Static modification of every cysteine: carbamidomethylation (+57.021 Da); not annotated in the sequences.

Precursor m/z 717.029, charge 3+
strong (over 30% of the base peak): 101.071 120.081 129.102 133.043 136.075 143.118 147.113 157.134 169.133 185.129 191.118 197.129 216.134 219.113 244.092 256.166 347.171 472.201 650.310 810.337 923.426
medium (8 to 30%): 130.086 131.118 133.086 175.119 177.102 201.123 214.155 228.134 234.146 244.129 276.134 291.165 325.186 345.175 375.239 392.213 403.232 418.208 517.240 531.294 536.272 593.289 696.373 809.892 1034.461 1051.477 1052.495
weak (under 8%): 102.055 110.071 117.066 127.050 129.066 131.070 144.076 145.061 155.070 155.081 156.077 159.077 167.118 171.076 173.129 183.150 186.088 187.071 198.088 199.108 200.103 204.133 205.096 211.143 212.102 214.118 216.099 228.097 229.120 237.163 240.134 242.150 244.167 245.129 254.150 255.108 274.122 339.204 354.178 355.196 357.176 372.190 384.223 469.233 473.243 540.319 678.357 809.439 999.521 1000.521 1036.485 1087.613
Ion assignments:
- 147.11: y1
- 234.15: y2
- 291.17: y3
- 392.21: y4
- 536.27: y6
- 593.29: y7
- 650.31: y8
- 810.34: y9
- 923.43: y10
- 1051.48: y11
- 809.89: y18(2+)
- 185.13: b2
- 256.17: b3
- 403.23: b4
- 531.29: b5
- 999.52: b11
- 129.10: y1-H2O
- 130.09: y1-NH3
- 216.13: y2-H2O
- 1034.46: y11-NH3
- 517.24: y11-H2O(2+)
- 167.12: b2-H2O
- 157.13: a2
- 375.24: a4
- 117.07: internal GS-CO
- 127.05: internal GS-H2O
- 145.06: internal GS
- 159.08: internal GT
- 169.13: internal PV-CO
- 191.12: internal AF-CO
- 197.13: internal PV
- 198.09: internal GTG-H2O
- 214.12: internal GGV
- 214.16: internal QL-CO
- 216.10: internal GTG
- 219.11: internal AF
- 228.13: internal VQ
- 242.15: internal QL
- 254.15: internal PVG
- 274.12: internal LC
- 276.13: internal FQ
- 325.19: internal QPV
- 347.17: internal AFQ
- 355.20: internal PVGT
- 101.07: imm Q
- 120.08: imm F
- 133.04: imm C(cam)
- 1000.52: b11 M+1
Leading candidate: AIAFQPVGTGGVQLCGGGSTGSK, 99%
Modifications: only the fixed ones | Elemental formula: C91H149N27O31S | Matched intensity: 73% | Bonds covered: 15 of 22 | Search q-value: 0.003 | Protein match: Corneodesmosin (CDSN, Q15517) | Position in protein: 366-388 | Order not shown by the fragments: A1-I2, P6-G11, G18-S19

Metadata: Biological source: Homo sapiens. The sample: material: skin stratum corneum (tape strip); clinical group: actinic keratosis lesion. Peptides were produced with trypsin as the protease. Tandem mass spectra were obtained on Q Exactive by means of HCD fragmentation.